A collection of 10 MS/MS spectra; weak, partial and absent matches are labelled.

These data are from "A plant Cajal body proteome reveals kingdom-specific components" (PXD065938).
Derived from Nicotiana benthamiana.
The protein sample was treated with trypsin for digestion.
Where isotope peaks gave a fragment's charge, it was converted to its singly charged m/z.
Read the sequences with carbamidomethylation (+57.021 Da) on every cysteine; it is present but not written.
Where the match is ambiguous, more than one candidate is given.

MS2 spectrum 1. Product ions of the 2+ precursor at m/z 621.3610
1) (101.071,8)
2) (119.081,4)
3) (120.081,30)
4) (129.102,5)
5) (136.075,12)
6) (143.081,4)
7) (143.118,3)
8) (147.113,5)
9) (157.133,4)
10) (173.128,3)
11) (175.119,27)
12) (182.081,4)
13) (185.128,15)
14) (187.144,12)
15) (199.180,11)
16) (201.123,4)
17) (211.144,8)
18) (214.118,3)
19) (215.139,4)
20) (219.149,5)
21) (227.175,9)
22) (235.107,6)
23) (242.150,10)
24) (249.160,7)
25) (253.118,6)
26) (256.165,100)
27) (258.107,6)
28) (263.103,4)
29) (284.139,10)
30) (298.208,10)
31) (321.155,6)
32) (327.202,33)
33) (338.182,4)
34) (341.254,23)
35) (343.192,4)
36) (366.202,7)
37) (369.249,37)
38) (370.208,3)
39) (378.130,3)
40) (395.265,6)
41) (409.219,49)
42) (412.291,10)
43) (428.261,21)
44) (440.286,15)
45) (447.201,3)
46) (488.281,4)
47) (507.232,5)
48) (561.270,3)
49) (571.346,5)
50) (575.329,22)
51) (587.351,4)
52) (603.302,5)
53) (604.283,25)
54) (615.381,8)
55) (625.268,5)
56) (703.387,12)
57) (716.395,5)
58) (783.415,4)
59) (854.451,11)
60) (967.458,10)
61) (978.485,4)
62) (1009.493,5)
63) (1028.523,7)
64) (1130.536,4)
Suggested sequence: not identified

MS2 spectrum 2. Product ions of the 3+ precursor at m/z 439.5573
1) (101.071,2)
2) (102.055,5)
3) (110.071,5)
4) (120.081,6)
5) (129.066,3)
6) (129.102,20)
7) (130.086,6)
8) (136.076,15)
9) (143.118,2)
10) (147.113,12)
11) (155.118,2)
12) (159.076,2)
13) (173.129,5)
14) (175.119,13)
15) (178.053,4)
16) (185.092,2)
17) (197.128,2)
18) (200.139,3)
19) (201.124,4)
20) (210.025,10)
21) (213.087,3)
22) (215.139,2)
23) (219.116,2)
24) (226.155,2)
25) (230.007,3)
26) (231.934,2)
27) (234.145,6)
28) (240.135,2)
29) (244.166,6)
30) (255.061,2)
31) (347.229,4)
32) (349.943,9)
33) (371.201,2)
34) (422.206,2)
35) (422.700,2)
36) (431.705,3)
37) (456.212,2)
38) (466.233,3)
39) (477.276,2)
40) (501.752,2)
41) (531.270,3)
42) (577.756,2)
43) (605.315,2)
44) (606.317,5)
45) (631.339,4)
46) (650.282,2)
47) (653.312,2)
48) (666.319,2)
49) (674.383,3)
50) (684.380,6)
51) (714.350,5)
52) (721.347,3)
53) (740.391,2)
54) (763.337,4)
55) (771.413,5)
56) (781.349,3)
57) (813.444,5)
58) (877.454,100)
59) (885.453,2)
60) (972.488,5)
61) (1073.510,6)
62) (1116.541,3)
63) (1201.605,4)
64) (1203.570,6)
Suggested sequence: LSGSSNSGTTHLR
Probability: 95%
Bonds covered: 7 of 12
Ions assigned: 175.12 y1, 684.38 y6, 771.41 y7, 885.45 y8, 972.49 y9, 1116.54 y11, 1203.57 y12, 201.12 b2, 240.14 b3-H2O, 173.13 a2, 110.07 H immonium

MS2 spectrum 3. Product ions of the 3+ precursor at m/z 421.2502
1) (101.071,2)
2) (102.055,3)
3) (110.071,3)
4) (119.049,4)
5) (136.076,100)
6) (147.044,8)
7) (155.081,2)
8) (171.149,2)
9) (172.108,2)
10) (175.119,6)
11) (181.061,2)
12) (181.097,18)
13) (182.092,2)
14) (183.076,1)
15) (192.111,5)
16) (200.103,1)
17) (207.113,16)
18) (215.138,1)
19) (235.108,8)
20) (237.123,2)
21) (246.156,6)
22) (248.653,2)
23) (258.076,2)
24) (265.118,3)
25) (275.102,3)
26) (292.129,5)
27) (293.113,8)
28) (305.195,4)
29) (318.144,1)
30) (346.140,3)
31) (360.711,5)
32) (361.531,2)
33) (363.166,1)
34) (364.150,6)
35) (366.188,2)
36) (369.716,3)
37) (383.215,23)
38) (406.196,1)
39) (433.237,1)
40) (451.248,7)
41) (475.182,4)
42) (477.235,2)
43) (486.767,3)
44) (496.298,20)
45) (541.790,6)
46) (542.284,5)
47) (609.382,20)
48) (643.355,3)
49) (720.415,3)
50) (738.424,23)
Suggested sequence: no peptide assigned

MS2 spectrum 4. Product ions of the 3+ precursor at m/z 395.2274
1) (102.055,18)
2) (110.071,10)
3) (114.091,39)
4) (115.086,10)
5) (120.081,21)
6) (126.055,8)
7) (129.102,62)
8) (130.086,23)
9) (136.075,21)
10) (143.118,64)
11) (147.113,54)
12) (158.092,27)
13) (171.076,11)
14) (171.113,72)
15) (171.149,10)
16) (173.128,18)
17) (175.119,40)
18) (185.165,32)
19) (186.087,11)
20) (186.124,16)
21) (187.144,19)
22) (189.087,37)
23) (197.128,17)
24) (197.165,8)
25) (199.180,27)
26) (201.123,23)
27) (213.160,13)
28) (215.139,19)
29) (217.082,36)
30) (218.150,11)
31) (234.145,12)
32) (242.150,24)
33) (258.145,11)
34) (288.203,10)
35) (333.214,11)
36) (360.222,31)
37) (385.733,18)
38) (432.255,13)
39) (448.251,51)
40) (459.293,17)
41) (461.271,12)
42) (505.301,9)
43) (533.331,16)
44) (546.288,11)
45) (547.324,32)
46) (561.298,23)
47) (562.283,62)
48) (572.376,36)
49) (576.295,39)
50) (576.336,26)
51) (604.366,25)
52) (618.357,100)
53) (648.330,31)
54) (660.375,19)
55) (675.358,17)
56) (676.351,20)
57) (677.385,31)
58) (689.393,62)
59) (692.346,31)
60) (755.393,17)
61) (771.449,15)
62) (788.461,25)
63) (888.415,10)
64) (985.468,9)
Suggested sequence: unassigned

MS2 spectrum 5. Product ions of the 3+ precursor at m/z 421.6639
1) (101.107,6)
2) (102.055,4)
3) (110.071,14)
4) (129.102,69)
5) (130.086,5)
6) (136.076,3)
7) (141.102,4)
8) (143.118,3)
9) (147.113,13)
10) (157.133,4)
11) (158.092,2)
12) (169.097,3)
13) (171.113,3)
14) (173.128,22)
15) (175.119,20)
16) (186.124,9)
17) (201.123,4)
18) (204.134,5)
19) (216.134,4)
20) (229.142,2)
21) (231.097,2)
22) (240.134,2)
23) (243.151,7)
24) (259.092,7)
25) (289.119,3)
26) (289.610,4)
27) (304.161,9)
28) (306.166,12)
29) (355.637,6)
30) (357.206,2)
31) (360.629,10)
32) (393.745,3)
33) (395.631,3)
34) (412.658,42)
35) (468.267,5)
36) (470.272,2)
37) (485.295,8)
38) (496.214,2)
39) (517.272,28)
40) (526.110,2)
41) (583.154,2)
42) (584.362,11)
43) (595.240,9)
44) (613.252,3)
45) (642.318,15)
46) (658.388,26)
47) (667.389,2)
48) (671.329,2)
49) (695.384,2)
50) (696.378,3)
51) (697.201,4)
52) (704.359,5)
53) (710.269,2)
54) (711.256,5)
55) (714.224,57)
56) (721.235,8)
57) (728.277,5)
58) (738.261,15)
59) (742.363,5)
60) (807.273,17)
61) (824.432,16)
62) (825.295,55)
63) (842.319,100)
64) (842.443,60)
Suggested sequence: no reliable match

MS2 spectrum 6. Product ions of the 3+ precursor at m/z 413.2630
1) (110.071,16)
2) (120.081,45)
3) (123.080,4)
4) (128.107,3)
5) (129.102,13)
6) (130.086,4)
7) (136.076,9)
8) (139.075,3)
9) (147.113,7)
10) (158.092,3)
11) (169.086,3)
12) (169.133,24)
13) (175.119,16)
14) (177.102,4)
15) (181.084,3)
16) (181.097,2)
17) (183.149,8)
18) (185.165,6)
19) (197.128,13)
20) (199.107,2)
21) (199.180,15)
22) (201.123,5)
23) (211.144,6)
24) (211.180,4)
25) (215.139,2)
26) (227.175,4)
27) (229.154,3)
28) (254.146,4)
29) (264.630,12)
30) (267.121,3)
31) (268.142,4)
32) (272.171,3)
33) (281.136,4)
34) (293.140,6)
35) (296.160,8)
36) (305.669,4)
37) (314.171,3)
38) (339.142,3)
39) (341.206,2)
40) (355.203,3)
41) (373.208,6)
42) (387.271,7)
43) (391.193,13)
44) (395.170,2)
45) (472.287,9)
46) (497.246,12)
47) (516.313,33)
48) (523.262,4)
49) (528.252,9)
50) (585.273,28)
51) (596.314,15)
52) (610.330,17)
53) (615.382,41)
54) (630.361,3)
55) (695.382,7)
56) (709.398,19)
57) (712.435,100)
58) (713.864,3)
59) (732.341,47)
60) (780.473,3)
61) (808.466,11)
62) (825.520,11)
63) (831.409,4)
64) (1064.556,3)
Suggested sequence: no reliable match

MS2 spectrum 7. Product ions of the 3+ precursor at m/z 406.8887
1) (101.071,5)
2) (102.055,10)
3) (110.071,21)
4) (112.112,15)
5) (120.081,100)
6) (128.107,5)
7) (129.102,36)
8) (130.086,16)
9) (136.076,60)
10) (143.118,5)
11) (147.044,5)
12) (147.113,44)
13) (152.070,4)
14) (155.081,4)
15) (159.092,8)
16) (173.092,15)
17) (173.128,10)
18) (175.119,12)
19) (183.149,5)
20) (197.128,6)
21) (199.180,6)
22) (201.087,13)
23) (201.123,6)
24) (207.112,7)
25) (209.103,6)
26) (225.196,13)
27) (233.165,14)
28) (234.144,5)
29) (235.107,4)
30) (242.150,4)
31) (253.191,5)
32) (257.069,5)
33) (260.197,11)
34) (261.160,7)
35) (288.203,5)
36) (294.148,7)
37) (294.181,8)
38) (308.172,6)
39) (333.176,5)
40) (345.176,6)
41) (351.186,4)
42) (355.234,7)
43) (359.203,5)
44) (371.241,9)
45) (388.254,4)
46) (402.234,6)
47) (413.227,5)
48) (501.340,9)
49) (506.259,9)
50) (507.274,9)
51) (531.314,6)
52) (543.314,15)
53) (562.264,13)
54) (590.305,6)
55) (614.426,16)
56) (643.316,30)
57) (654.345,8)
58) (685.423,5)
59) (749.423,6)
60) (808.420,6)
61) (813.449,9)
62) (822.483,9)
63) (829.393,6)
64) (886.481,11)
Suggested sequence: unidentified

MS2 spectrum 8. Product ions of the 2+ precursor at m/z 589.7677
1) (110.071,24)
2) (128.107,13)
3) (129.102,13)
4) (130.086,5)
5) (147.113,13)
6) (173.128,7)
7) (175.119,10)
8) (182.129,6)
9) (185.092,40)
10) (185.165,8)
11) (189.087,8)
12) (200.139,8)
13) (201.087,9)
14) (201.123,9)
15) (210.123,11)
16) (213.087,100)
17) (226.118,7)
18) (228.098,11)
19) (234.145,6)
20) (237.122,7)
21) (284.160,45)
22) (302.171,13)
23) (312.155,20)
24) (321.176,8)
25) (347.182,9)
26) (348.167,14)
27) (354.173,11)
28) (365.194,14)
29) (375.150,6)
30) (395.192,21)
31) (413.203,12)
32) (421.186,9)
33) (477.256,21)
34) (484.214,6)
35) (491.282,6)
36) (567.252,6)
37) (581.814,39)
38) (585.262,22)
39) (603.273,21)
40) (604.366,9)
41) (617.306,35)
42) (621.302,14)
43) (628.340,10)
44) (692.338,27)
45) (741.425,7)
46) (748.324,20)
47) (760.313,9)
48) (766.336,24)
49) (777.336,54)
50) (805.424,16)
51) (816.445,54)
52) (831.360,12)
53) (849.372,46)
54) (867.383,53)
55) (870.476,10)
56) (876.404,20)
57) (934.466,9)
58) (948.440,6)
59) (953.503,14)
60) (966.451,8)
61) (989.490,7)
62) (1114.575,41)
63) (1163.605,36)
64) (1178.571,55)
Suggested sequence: not identified

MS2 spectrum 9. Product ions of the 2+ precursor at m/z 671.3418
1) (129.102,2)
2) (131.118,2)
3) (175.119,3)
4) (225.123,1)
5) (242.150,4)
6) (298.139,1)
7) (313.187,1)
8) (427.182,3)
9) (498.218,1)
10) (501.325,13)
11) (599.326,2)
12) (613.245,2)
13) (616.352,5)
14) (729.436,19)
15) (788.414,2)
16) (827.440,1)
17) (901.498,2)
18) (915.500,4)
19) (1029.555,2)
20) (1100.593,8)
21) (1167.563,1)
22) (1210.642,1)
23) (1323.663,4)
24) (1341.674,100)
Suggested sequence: unassigned

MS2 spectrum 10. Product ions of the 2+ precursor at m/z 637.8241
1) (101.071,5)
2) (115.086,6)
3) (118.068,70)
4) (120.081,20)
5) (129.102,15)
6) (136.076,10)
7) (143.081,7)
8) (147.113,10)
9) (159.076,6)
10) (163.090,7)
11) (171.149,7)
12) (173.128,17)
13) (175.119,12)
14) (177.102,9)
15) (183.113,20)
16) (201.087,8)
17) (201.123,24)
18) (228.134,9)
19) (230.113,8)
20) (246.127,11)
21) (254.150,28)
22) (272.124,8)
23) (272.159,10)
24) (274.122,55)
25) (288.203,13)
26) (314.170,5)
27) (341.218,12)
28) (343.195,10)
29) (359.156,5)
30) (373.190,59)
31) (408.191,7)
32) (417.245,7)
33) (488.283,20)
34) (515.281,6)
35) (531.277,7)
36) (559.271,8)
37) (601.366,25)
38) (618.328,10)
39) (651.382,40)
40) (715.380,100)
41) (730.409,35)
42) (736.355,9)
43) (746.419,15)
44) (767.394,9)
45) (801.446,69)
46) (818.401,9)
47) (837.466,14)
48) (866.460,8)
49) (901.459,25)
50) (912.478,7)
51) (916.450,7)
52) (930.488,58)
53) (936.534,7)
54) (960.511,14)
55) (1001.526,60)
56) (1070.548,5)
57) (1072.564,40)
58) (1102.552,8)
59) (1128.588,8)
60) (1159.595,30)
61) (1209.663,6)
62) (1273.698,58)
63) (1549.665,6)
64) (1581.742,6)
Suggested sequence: unidentified